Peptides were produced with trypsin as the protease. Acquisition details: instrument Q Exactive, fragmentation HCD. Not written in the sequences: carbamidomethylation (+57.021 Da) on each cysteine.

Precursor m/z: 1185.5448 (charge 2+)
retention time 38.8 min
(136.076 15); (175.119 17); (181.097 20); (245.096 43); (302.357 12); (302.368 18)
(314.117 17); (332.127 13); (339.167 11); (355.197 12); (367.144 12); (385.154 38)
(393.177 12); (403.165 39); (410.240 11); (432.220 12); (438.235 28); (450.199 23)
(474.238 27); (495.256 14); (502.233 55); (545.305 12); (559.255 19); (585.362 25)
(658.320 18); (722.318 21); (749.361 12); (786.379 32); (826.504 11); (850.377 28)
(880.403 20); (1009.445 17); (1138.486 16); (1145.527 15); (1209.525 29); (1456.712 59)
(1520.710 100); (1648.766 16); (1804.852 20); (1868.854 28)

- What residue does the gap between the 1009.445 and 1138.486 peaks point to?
  For a gap of 129.041, the match is glutamate (E), with residue mass 129.043.

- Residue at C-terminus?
  Arginine [R].

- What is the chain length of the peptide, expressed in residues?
  21 amino acid residues.

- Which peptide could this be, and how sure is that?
  M(+15.99)PSAVGYQPTLAEEMGM(+15.99)LQER
How sure: probable, 95%

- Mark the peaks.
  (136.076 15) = imm. Y; (175.119 17) = y1; (181.097 20) = b2-64; (245.096 43) = b2; (302.357 12) = ?; (302.368 18) = ?
(314.117 17) = b3-18; (332.127 13) = b3; (339.167 11) = b4-64; (355.197 12) = internal-PSAV; (367.144 12) = ?; (385.154 38) = b4-18
(393.177 12) = ?; (403.165 39) = b4; (410.240 11) = ?; (432.220 12) = y3; (438.235 28) = b5-64; (450.199 23) = ?
(474.238 27) = a5; (495.256 14) = b6-64; (502.233 55) = b5; (545.305 12) = y4; (559.255 19) = b6; (585.362 25) = ?
(658.320 18) = b7-64; (722.318 21) = b7; (749.361 12) = y6; (786.379 32) = b8-64; (826.504 11) = ?; (850.377 28) = b8
(880.403 20) = y7; (1009.445 17) = y8; (1138.486 16) = y9; (1145.527 15) = y10-64; (1209.525 29) = y10; (1456.712 59) = y13-64
(1520.710 100) = y13; (1648.766 16) = y14; (1804.852 20) = y16-64; (1868.854 28) = y16

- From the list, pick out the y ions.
  y1, y3, y4, y6, y7, y8, y9, y10, y13, y14 and y16.

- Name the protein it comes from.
  ATP synthase subunit beta (atpD, Q5ZRA1), residues 260 to 280.

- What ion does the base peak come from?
  m/z: 1520.710 | Ion: y13 | Description: the last 13 residues (PTLAEEMGMLQER), charge 1+

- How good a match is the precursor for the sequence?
  The expected m/z is 1185.5424, making the error +2.1 ppm.